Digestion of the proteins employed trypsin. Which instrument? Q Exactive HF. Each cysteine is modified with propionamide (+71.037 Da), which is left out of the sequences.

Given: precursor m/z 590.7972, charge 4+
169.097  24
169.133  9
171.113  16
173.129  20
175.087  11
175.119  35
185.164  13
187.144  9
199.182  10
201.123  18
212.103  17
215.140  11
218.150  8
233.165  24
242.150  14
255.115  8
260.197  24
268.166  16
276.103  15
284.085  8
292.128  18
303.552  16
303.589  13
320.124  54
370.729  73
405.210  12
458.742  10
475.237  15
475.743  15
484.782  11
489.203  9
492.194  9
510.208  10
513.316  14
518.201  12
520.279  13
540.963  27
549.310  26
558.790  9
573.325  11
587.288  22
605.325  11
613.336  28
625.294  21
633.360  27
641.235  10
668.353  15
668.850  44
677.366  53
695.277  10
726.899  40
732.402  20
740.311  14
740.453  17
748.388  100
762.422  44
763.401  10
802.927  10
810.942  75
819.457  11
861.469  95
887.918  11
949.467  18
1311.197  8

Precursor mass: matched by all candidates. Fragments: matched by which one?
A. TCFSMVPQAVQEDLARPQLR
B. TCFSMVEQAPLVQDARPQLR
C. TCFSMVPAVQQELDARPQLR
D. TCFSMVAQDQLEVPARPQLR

Best fit: C
For the b and y ions, the match counts are 14 for A, 10 for B, 16 for C and 10 for D.

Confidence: fairly confident, 90%
Peak assignments:
  169.097 internal-PA
  171.113 internal-AV
  175.119 y1
  242.150 internal-QL
  268.166 internal-VPA
  276.103 b2
  370.729 y6(2+)
  484.782 y8(2+)
  492.194 b4-H2O
  510.208 b4
  513.316 y4
  540.963 y14(3+)
  549.310 y9(2+)
  613.336 y10(2+)
  641.235 b5
  668.353 y11-H2O(2+)
  668.850 y11-NH3(2+)
  677.366 y11(2+)
  726.899 y12(2+)
  740.311 b6
  740.453 y6
  762.422 y13(2+)
  810.942 y14(2+)